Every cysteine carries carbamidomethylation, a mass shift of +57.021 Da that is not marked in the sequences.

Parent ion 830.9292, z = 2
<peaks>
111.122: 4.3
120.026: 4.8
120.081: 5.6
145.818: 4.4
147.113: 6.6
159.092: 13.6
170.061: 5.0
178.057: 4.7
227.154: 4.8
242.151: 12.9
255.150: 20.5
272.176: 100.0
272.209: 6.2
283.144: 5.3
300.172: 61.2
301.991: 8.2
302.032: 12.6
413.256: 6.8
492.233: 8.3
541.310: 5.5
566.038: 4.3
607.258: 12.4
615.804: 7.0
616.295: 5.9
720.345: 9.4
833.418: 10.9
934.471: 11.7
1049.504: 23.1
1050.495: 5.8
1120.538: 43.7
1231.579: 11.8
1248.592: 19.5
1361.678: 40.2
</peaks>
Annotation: 147.113: y1 +K; 492.233: y4 +ESE; 607.258: y5 +D; 720.345: y6 +L; 833.418: y7 +L; 934.471: y8 +T; 1049.504: y9 +D; 1120.538: y10 +A; 1248.592: y11 +Q; 1361.678: y12 +I; 300.172: b2 +WI; 413.256: b3 +I; 541.310: b4 +Q; 1231.579: y11-NH3; 615.804: y11-H2O(2+); 616.295: y11-NH3(2+); 272.176: a2; 242.151: IQ internal; 159.092: immonium W
Proposed sequence: WIIQADTLLDESEK [0.99]
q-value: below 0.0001
Protein: Dystrophin (DMD, P11532)
Species: Homo sapiens
Observed mass: 1659.844 Da

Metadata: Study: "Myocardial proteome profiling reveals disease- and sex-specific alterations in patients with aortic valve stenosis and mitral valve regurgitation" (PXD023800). The material is from Homo sapiens. Sample details: run type: pooled QC; method: Q Exactive HF-X, label-free data-dependent acquisition, unfractionated. Digest: trypsin. Fragmentation by HCD.